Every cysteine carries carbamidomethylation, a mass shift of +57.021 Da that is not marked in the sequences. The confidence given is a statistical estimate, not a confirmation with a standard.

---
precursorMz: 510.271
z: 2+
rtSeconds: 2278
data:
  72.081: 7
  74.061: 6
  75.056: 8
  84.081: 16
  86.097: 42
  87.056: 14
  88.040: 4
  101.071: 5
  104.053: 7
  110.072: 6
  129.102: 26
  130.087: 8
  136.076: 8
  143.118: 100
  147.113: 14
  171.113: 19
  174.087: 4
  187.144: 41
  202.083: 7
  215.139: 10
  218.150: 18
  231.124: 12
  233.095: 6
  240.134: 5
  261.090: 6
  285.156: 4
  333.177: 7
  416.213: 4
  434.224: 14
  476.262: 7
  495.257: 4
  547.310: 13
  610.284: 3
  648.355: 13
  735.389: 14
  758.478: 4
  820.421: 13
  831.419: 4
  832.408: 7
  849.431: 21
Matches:
- GINSTLTDAK, secure
Chemical formula: C42H74N12O17
Monoisotopic mass: 1018.5295 Da
Matched intensity: 81%
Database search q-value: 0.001
Taxon: Segatella baroniae
Precursor neutral mass: 1018.527 Da
Specificity: one end was not made by the enzyme
Residues whose order the peaks leave open: G1-I2
Assigned peaks: 143.118 is a2+; 86.097 is Imm-L/I; 187.144 is int. TL-CO; 129.102 is y1-H2O+; 849.431 is y8+; 171.113 is b2+; 218.150 is y2+; 84.081 is Imm-K-NH3; 434.224 is y4+; 735.389 is y7+; 147.113 is y1+; 87.056 is Imm-N; 547.310 is y5+; 648.355 is y6+; 215.139 is int. TL; 130.087 is y1-NH3+; 832.408 is y8-NH3+; 333.177 is y3+; 202.083 is int. NS; 74.061 is Imm-T; 416.213 is y4-H2O+; 285.156 is b3+; 831.419 is y8-H2O+; 88.040 is Imm-D; 174.087 is int. NS-CO

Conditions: Source species: Segatella baroniae B14. The sample: strain: B14; material: cells; medium: M2-B. Digestion of the proteins employed trypsin. The fragmentation method was HCD, and the measurements were made on Q Exactive HF.